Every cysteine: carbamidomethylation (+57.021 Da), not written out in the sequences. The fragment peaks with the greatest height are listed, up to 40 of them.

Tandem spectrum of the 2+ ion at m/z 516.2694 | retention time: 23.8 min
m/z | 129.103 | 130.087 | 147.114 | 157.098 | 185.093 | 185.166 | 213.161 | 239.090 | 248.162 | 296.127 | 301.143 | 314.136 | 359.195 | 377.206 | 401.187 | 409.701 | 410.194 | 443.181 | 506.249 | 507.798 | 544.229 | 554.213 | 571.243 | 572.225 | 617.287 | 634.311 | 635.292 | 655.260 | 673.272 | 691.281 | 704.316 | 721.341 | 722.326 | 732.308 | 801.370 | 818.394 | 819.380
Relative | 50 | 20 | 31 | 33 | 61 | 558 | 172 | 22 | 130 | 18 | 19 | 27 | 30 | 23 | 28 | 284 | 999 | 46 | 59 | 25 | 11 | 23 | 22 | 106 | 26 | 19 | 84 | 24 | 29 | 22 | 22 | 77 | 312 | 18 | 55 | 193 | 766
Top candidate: LVPSQ(deam)EETK [secure, 99%]
Modifications: deamidation on Q5
Molecular formula: C44H74N10O18
Matched intensity: 83%
From protein: Nuclear autoantigenic sperm protein (NASP, P49321)
Protein's organism: Homo sapiens
Neutral mass: 1030.524 Da
Order taken from the database: L1-V2
Assigned peaks:
y7^2	410.194
y7	819.380
a2	185.166
y6	722.326
b2	213.161
y2	248.162
internal PSQ(deam)EE	572.225
y5	635.292
internal PS	185.093
y4	506.249
y7-H2O	801.370
y1-H2O	129.103
internal PSQ(deam)E	443.181
internal PS-CO	157.098
y1	147.114
y3-H2O	359.195
internal PSQ(deam)EET	673.272
y7-H2O^2	401.187
internal PSQ(deam)	314.136
y5-H2O	617.287
y3	377.206
y6-H2O	704.316
y1-NH3	130.087
internal PSQ(deam)-H2O	296.127

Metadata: Biological source: Homo sapiens. Enzyme used for proteolysis: trypsin. Peptide fragmentation: HCD.